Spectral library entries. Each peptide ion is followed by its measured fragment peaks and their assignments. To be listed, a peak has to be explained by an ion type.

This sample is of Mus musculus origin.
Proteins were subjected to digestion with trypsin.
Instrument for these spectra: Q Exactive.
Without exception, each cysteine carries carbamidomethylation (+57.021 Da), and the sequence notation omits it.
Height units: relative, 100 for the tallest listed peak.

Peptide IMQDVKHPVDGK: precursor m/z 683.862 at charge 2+
101.072	45	immonium Q
104.053	27	immonium M
110.072	12	immonium H
129.103	57	y1-H2O
130.086	12	y1-NH3
147.113	16	y1
186.124	13	y2-H2O
204.135	80	y2
217.137	100	a2
244.093	25	int. QD
245.132	20	b2
260.107	13	int. MQ
312.155	11	int. PVD
319.161	59	y3
343.161	12	int. QDV
375.132	20	int. MQD
488.218	17	b4
497.273	11	y5-H2O
515.283	92	y5
552.792	19	y10-H2O(2+)
553.291	19	y10-NH3(2+)
561.798	14	y10(2+)
627.320	35	y11(2+)
634.332	20	y6-H2O
652.343	35	y6
780.431	21	y7
834.428	36	b7-H2O
879.501	15	y8
994.543	26	y9
1122.579	12	y10
Certainty: secure

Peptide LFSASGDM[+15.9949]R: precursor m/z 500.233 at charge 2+
86.097	100	immonium L/I
120.081	75	immonium F
131.082	4	int. SA-CO
141.066	4	int. SA-H2O
158.093	4	y1-NH3
159.077	9	int. SA
175.119	19	y1
207.113	6	int. FS-CO
233.165	43	a2
235.109	4	int. FS
258.157	18	y2-CH4SO
261.160	11	b2
322.155	9	y2
517.237	5	y5-CH4SO
581.240	7	y5
588.274	6	y6-CH4SO
652.271	5	y6
675.305	30	y7-CH4SO
739.303	16	y7
Certainty: secure

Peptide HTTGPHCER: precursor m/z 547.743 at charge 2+
110.072	100	immonium H
112.087	1	immonium R-NH3
175.120	9	y1
211.119	7	a2
221.104	7	b2-H2O
235.120	2	int. PH
239.114	25	b2
304.163	1	y2
349.655	2	y5(2+)
378.166	3	y6(2+)
419.686	2	y7-H2O(2+)
428.692	2	y7(2+)
464.192	4	y3
479.214	3	y8(2+)
538.739	20	precursor-H2O(2+)
601.254	2	y4
698.303	5	y5
755.326	11	y6
838.361	3	y7-H2O
856.373	23	y7
957.422	13	y8
Certainty: secure

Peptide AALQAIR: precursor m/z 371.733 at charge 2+
84.045	3	immonium Q-NH3
86.097	100	immonium L/I
101.072	5	immonium Q
115.087	21	a2
143.082	15	b2
157.134	10	int. AL-CO
158.093	3	y1-NH3
175.119	17	y1
185.129	4	int. AL
200.104	1	int. QA
242.150	5	int. LQ
256.165	1	b3
271.177	1	y2-NH3
288.203	3	y2
300.697	3	y5(2+)
313.186	3	int. ALQ
359.240	15	y3
469.287	2	y4-H2O
470.272	8	y4-NH3
487.299	30	y4
600.383	13	y5
671.421	4	y6
Certainty: probable
Alternative assignments: AALQALR	outside chance